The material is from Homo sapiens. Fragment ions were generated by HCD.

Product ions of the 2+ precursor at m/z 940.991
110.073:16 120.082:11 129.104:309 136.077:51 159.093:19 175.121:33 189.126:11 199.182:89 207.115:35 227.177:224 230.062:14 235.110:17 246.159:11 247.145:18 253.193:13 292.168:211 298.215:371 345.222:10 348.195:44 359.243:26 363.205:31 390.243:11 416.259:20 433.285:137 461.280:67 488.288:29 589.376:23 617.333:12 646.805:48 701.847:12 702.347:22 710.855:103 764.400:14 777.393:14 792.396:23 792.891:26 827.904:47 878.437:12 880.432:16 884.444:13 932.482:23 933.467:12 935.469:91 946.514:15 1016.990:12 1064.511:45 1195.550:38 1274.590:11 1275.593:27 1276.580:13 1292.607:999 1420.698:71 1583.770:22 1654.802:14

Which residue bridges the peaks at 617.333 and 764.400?
The gap equals 147.067 and corresponds to phenylalanine (F), which has a residue mass of 147.068.

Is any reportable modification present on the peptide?
No.

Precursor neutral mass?
1879.967 Da, i.e. (m/z − 1.00728) × 2.

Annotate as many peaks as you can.
120.082 -> immonium F, 136.077 -> immonium Y, 175.121 -> y1, 199.182 -> a2, 207.115 -> internal-AY-CO, 227.177 -> b2, 235.110 -> internal-AY, 246.159 -> y2, 292.168 -> internal-YK, 298.215 -> b3, 348.195 -> internal-LAY, 359.243 -> y3, 363.205 -> internal-AYK, 433.285 -> a4, 461.280 -> b4, 488.288 -> y4, 589.376 -> b5, 617.333 -> y5, 646.805 -> y11^2, 701.847 -> y12-H2O^2, 702.347 -> y12-NH3^2, 710.855 -> y12^2, 764.400 -> y6, 827.904 -> y14^2, 878.437 -> y7, 884.444 -> y15^2, 932.482 -> precursor-NH3^2, 935.469 -> y8, 946.514 -> b8, 1064.511 -> y9, 1195.550 -> y10, 1274.590 -> y11-H2O, 1292.607 -> y11, 1420.698 -> y12, 1583.770 -> y13, 1654.802 -> y14

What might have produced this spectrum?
{"LLAYKPMEGNFEEIAR": "firm"}

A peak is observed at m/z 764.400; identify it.
Peak m/z 764.400 -> y6: the last 6 residues (FEEIAR), charge 1+.